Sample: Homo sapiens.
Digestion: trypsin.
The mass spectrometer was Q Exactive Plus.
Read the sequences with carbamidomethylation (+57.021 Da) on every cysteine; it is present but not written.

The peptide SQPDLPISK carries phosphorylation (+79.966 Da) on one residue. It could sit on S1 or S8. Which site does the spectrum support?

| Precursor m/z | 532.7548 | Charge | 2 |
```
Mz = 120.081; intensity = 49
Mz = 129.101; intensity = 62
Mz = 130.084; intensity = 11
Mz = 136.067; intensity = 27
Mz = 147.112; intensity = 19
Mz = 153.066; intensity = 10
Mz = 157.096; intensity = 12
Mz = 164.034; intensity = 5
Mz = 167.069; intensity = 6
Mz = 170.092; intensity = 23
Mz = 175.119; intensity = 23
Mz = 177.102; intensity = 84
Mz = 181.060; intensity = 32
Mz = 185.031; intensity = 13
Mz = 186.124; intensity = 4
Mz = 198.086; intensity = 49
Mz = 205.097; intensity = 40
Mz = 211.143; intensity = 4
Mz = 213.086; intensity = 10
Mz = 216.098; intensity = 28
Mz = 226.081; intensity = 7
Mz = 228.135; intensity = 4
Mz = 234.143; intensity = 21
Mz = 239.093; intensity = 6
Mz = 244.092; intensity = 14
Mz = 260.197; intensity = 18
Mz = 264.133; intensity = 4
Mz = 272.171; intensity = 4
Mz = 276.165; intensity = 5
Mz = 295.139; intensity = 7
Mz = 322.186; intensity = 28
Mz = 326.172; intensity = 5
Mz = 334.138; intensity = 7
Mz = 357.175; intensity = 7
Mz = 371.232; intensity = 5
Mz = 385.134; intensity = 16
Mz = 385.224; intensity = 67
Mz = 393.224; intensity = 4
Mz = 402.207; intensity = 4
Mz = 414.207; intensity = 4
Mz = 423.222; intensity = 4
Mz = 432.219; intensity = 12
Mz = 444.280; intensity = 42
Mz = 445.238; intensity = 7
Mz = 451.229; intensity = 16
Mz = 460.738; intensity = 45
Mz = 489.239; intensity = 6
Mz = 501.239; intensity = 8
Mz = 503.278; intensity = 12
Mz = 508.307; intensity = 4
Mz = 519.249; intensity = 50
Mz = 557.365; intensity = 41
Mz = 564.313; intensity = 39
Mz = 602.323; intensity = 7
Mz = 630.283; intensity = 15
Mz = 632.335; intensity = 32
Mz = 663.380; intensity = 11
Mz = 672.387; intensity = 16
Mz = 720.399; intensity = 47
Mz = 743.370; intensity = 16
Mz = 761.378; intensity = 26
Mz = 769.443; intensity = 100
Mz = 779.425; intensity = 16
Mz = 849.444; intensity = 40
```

The ions y7^2 at 385.224, y4 at 444.280 and y7 at 769.443 fit S1 and not S8. The position is S1, as in S(ph)QPDLPISK.

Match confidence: 0.99
Peak labels:
| m/z | ion |
|---|---|
| 129.101 | y1-H2O |
| 130.084 | y1-NH3 |
| 147.112 | y1 |
| 198.086 | b2-H3PO4 |
| 234.143 | y2 |
| 295.139 | b3-H3PO4 |
| 326.172 | int(PDL) |
| 385.224 | y7^2 |
| 423.222 | int(PDLP) |
| 444.280 | y4 |
| 557.365 | y5 |
| 672.387 | y6 |
| 769.443 | y7 |